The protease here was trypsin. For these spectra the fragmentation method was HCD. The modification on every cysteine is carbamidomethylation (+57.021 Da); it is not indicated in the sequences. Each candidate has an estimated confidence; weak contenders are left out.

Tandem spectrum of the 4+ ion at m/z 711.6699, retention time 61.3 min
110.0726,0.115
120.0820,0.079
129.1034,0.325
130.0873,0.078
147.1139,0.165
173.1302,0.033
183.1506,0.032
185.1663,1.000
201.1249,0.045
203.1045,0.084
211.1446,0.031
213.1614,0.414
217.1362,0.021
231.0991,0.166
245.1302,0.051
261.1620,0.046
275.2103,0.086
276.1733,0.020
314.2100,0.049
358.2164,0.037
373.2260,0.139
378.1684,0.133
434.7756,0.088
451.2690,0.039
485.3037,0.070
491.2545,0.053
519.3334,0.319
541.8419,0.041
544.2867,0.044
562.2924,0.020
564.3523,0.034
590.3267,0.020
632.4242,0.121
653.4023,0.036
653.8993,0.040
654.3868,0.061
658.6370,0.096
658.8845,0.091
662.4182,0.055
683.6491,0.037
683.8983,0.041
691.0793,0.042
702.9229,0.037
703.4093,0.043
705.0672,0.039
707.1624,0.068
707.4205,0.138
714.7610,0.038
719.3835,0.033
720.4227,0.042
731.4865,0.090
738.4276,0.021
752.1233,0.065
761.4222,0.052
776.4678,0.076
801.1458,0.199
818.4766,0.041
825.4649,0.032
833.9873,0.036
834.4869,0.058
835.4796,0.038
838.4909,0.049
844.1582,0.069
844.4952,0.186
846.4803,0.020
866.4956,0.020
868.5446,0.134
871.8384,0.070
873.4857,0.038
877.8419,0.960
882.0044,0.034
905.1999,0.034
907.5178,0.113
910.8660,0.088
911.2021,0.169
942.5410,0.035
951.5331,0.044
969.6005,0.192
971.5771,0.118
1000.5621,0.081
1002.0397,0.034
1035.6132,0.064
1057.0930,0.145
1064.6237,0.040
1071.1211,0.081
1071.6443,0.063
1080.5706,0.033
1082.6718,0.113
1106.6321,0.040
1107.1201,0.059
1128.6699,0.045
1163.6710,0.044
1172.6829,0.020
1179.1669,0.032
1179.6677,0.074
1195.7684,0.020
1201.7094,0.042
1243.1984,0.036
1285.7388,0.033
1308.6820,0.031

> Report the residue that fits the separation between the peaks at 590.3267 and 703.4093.
The gap comes to 113.0826. The residue that fits is leucine or isoleucine (L/I), residue mass 113.0841.

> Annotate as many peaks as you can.
y1 (147.1139), y2 (275.2103), y4 (519.3334), y5 (632.4242), y6 (731.4865), y7 (868.5446), y7(2+) (434.7756), y8 (969.6005), y8(2+) (485.3037), y9 (1082.6718), y9(2+) (541.8419), y10 (1195.7684), y11(2+) (662.4182), y13(2+) (776.4678), y14(2+) (833.9873), y15(2+) (907.5178), y16(2+) (971.5771), y17(2+) (1035.6132), y19(3+) (752.1233), y20(3+) (801.1458), y21(3+) (844.1582), y22(3+) (877.8419), y22(4+) (658.6370), y23(3+) (910.8660), b2 (213.1614), b3 (314.2100), b5 (590.3267), b6 (703.4093), b18(2+) (1057.0930), b18(3+) (705.0672), b19(2+) (1106.6321), y1-H2O (129.1034), y1-NH3 (130.0873), y11-NH3(2+) (653.8993), y14-NH3(2+) (825.4649), a2 (185.1663), parent-H2O(4+) (707.1624), parent-NH3(4+) (707.4205), int(VT-CO) (173.1302), int(LP-CO) (183.1506), int(VT) (201.1249), int(TE-CO) (203.1045), int(LP) (211.1446), int(PF-CO) (217.1362), int(TE) (231.0991), int(PF) (245.1302), int(FL) (261.1620), int(KF) (276.1733), int(LPF) (358.2164), int(PFK) (373.2260), int(TEF) (378.1684), int(ITHV) (451.2690), int(TEFL) (491.2545), immonium H (110.0726), immonium F (120.0820), y22(4+) isotope (658.8845), y14(2+) isotope (834.4869), y21(3+) isotope (844.4952), y23(3+) isotope (911.2021)

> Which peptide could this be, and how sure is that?
1. LVTEFLAKKFDLDQLITHVLPFKK (confidence 99%)